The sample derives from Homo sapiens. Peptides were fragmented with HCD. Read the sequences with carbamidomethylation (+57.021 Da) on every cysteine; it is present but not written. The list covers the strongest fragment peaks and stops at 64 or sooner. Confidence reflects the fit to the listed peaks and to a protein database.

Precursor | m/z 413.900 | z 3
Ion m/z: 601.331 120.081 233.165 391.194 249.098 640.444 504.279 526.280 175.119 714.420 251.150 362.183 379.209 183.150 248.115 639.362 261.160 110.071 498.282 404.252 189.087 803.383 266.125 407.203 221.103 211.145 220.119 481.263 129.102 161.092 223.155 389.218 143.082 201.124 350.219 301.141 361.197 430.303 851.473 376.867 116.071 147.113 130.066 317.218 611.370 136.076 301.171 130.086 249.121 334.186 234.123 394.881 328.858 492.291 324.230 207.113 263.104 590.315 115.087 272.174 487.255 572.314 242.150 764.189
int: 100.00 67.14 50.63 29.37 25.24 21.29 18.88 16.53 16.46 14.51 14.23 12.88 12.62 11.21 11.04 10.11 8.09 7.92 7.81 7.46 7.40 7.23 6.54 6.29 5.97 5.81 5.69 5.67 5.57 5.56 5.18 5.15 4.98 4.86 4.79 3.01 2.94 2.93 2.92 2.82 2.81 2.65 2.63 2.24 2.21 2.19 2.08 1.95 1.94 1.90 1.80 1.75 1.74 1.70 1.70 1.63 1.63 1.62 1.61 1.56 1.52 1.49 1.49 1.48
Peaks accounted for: 175.119 = y1 | 391.194 = y3 | 504.279 = y4 | 601.331 = y5 | 301.171 = y5^2 | 714.420 = y6 | 851.473 = y7 | 261.160 = b2 | 389.218 = b3 | 526.280 = b4 | 639.362 = b5 | 487.255 = y4-NH3 | 481.263 = y8-H2O^2 | 233.165 = a2 | 498.282 = a4 | 611.370 = a5 | 183.150 = int LP-CO | 201.124 = int LS | 211.145 = int LP | 223.155 = int HL-CO | 242.150 = int IQ | 251.150 = int HL | 266.125 = int QH | 324.230 = int LPL | 379.209 = int IQH | 492.291 = int IQHL | 110.071 = H immonium | 120.081 = F immonium
Top hit: FIQHLPLSER (confidence 99%)
Modifications: none | Molecular formula: C57H90N16O15 | Calculated mass: 1238.6772 Da | Matched intensity: 71% | Backbone bonds with an ion: 7 of 9 | Neutral mass: 1238.678 Da | Order not fixed by the main ion series: F1-I2, S8-E9